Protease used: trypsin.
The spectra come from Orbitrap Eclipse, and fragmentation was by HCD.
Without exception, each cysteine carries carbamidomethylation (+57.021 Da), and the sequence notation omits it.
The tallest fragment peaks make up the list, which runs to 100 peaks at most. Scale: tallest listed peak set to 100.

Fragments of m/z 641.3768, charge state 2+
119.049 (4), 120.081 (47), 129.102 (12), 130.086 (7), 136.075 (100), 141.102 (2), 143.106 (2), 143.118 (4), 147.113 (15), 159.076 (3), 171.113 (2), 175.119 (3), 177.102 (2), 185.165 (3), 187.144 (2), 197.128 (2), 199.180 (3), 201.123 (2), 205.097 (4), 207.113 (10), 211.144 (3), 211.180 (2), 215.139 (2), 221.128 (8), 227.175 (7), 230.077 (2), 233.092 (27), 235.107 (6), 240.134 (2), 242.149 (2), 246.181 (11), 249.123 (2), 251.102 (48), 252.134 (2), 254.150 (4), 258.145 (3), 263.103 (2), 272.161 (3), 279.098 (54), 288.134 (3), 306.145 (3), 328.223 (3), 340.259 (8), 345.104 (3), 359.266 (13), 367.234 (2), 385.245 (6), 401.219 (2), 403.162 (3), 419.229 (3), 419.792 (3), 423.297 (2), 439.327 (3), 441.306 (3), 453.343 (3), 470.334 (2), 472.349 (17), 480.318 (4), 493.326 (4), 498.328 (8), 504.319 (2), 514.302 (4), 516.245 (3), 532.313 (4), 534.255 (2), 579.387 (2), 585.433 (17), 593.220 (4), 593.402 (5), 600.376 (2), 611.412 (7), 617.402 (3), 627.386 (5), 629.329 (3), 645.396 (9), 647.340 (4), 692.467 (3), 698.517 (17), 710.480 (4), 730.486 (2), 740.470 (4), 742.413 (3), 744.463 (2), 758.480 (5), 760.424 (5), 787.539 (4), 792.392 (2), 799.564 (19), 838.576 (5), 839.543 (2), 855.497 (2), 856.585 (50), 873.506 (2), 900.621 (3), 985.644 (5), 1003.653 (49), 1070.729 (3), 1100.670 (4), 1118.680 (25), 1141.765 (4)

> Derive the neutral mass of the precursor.
By the relation M = (m/z − 1.00728) × 2, M is 1280.739 Da.

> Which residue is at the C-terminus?
Lysine, symbol K.

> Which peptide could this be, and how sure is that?
YDFGTLLLLVK (high)

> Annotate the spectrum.
Imm-F	120.081
y1-H2O	129.102
y1-NH3	130.086
Imm-Y	136.075
y1	147.113
internal GT	159.076
internal FG-CO	177.102
internal TL-CO	187.144
internal TL-H2O	197.128
internal LL-CO	199.180
internal FG	205.097
internal TL	215.139
internal LL	227.175
internal DF-CO	235.107
y2	246.181
a2	251.102
internal GTL-H2O	254.150
internal DF	263.103
internal GTL	272.161
b2	279.098
internal FGT-H2O	288.134
internal FGT	306.145
internal TLL	328.223
internal LLL	340.259
y3	359.266
internal GTLL	385.245
internal FGTL	419.229
y8-H2O^2+	419.792
internal LLLV	439.327
internal TLLL	441.306
internal LLLL	453.343
y4	472.349
y9-H2O^2+	493.326
y5	585.433
y6	698.517
b7-H2O	792.392
y7	799.564
y8-H2O	838.576
y8	856.585
y9-H2O	985.644
y9	1003.653
y10-H2O	1100.670
y10	1118.680

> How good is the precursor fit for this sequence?
The calculated value is m/z 641.3763, and the resulting error is +0.8 ppm.

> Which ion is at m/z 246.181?
m/z 246.181 is identified as y2, representing the last 2 residues (VK), charge 1+.